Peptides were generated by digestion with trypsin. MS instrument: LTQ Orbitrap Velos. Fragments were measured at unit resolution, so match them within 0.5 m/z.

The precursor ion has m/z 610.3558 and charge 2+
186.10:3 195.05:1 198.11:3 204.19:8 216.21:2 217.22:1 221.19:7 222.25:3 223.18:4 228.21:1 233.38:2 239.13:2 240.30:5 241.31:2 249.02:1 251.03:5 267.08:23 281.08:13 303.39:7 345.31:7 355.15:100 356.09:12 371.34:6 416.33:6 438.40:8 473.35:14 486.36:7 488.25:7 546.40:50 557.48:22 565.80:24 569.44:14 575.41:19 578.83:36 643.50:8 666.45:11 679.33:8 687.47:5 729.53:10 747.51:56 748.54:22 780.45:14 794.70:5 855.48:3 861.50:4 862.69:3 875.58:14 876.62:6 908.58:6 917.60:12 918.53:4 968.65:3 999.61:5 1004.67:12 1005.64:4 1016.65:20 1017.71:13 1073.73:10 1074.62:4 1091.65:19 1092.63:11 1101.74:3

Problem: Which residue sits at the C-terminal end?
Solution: Lysine, K.

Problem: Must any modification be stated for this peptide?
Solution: Nope.

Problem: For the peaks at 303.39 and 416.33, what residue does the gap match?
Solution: It works out to 112.94, which fits leucine or isoleucine (L/I) (residue mass 113.08).

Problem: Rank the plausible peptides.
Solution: KSEKPYALVGK
Certainty: confident, 99%
Runners-up: none close

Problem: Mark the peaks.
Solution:
y2: 204.19
y3: 303.39
y4: 416.33
y7: 747.51
y8: 875.58
y8++: 438.40
y9: 1004.67
y10: 1091.65
y10++: 546.40
b2: 216.21
b3: 345.31
b4: 473.35
b8: 917.60
b9: 1016.65
b10: 1073.73
y2-H2O: 186.10
y7-H2O: 729.53
b2-H2O: 198.11
b9-NH3: 999.61
y7 13C: 748.54
y8 13C: 876.62
b8 13C: 918.53
y9 13C: 1005.64
b9 13C: 1017.71
y10 13C: 1092.63

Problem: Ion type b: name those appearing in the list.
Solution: b2, b3, b4, b8, b9 and b10.

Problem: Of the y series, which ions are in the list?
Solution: y2, y3, y4, y7, y8, y9 and y10.

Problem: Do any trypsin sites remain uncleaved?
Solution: Yes; the enzyme missed 1, after K1.

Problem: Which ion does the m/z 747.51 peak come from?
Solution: Peak m/z 747.51 -> y7: the last 7 residues (PYALVGK), charge 1+.